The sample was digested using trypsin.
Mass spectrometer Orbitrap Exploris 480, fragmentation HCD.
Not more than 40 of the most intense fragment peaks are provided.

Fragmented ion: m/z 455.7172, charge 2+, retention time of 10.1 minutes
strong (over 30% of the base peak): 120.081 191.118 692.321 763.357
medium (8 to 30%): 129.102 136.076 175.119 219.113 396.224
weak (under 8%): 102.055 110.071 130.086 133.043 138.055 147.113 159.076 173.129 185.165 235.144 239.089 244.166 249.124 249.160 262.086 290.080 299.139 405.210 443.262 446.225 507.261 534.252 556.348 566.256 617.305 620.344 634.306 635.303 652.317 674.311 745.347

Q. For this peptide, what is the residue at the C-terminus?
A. The residue is arginine (R).

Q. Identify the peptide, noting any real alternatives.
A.
* FAGTETER (confidence 99%)

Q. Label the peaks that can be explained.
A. immonium E = 102.055, immonium F = 120.081, int. GT = 159.076, y1 = 175.119, a2 = 191.118, b2 = 219.113, y3 = 405.210, y4 = 534.252, y5 = 635.303, y6-18 = 674.311, y6 = 692.321, y7-18 = 745.347, y7 = 763.357

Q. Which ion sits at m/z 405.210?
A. At m/z 405.210 the ion is y3, which denotes the last 3 residues (TER), charge 1+.

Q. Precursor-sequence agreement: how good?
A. The expected m/z is 455.7169, making the error +0.7 ppm.